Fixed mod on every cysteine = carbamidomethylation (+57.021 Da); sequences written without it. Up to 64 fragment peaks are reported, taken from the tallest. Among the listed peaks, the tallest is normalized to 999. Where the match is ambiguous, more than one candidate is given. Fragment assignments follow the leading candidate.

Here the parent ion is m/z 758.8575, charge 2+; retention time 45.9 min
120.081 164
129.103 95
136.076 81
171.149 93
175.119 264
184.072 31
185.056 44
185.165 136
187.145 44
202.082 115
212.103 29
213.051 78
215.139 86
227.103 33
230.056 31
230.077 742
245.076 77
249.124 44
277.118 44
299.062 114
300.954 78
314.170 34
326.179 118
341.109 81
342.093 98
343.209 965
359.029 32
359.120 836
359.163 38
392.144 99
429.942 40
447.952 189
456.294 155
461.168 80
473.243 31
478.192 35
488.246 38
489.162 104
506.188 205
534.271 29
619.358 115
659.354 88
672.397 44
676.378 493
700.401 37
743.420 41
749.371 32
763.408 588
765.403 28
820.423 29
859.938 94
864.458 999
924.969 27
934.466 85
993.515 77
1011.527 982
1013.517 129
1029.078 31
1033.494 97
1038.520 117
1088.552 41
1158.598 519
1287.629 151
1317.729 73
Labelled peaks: 864.46 y8, 1011.53 y9, 343.21 y3, 359.12 b3, 230.08 b2, 763.41 y7, 1158.60 y10, 676.38 y6, 175.12 y1, 506.19 b4, 120.08 immonium F, 456.29 y4, 1287.63 y11, 326.18 y3-NH3, 202.08 a2, 619.36 y5, 489.16 b4-NH3, 392.14 internal-DEF, 342.09 b3-NH3, 659.35 y6-NH3, 136.08 immonium Y, 341.11 b3-H2O, 213.05 b2-NH3, 245.08 internal-DE, 993.52 y9-H2O, 249.12 internal-FT, 277.12 internal-EF, 478.19 a4
Sequence: NDEFFTSGYIPAR
Certainty: 0.99
Mods: none | Mass error: +0.7 ppm | Bond coverage: 10 of 12 | Protein: Serine/threonine-protein kinase PLK1 (PLK1, P53350) | Location: 301-313 | Organism: Homo sapiens

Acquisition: The sample analysed here came from Homo sapiens. MS2 fragmentation method: HCD.